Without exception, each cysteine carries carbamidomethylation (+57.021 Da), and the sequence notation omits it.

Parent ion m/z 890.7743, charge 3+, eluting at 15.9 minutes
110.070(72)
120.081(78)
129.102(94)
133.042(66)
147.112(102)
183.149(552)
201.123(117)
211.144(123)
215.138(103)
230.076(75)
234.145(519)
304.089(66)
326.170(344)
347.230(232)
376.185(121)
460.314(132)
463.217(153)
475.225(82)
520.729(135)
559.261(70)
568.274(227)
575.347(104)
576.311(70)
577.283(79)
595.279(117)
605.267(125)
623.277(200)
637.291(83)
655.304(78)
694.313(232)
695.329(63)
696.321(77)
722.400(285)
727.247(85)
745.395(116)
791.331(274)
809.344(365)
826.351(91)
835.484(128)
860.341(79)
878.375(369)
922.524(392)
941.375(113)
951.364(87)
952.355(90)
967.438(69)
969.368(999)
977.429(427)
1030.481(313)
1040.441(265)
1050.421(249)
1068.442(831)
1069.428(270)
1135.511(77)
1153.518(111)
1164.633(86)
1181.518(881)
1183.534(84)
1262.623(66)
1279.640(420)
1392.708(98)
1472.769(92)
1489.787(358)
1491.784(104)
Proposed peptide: ELNEHADCVLPIDNQSLFDIISK - firm, 99%
Mods: only the fixed ones
Formula: C116H184N30O40S
Calculated mass: 2669.3007 Da
Bonds covered: 16 of 22
Residues the ladder does not order: E1-H5, P11-I12, N14-Q15
Peak annotations:
ion	m/z
imm(H)	110.070
imm(F)	120.081
y_1-H2O	129.102
imm(C(cam))	133.042
y_1	147.112
int(LP-CO)	183.149
int(SL)	201.123
int(LP)	211.144
a_2	215.138
int(DN)	230.076
y_2	234.145
int(PID)	326.170
y_3	347.230
int(LFD)	376.185
y_4	460.314
int(SLFD)	463.217
int(PIDNQ)	568.274
y_5	575.347
a_5	595.279
b_5-H2O	605.267
b_5	623.277
int(PIDNQS)	655.304
b_6	694.313
y_6	722.400
y_13^2	745.395
b_7-H2O	791.331
b_7	809.344
y_7	835.484
y_8	922.524
a_8	941.375
b_8-H2O	951.364
b_8-NH3	952.355
b_8	969.368
a_9	1040.441
b_9-H2O	1050.421
b_9	1068.442
y_10	1164.633
b_10	1181.518
b_22^2	1262.623
y_11	1279.640
y_13-NH3	1472.769
y_13	1489.787

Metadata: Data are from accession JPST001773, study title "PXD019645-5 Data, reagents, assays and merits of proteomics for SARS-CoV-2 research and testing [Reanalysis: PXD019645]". Proteins were subjected to digestion with trypsin. The instrument in this experiment was Orbitrap Fusion Lumos.